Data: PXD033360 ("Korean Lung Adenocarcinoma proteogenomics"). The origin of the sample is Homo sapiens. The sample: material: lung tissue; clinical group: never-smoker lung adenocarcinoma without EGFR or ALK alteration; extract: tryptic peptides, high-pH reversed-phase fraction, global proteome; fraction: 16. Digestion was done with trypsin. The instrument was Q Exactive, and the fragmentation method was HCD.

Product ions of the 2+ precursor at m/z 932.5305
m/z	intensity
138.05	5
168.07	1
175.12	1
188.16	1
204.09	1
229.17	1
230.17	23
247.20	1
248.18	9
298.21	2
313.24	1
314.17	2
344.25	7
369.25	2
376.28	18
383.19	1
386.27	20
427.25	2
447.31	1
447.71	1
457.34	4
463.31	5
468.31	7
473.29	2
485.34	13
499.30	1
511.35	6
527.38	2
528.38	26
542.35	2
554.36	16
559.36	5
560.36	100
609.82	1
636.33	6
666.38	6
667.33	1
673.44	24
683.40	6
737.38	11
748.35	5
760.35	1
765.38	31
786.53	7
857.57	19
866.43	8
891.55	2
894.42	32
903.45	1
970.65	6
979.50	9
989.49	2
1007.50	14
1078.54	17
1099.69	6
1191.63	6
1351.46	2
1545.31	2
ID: [TMT6plex]-RVC[Trioxidation]EEIAIIPSK[TMT6plex]
ID confidence: 0.90
Alternative assignments: n/a
Modified residues: a TMT 6/10/11-plex tag on the N-terminus, trioxidation on C3 and a TMT 6/10/11-plex tag on K12
Chemical formula: C75[13C]8H144N18[15N]2O25S
Theoretical neutral mass: 1863.0541 Da
Error: -4.1 ppm
Share of listed intensity explained: 76%
Bond coverage: 11 of 11
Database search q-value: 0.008
Protein's organism: Homo sapiens
Precursor neutral mass: 1863.046 Da
Fragment matches:
- 560.36: y3
- 894.42: b5
- 765.38: b4
- 673.44: y4
- 230.17: intact tag
- 386.27: b1
- 857.57: y6
- 376.28: y1
- 1078.54: b7
- 1007.50: b6
- 485.34: b2
- 737.38: a4
- 979.50: a6
- 786.53: y5
- 468.31: b2-NH3
- 1099.69: y8
- 970.65: y7
- 636.33: b3
- 1191.63: b8
- 748.35: b4-NH3
- 463.31: y2
- 457.34: a2
- 314.17: internal EIA
- 542.35: y3-H2O
- 298.21: internal IAI
- 989.49: b6-H2O
- 427.25: internal EIAI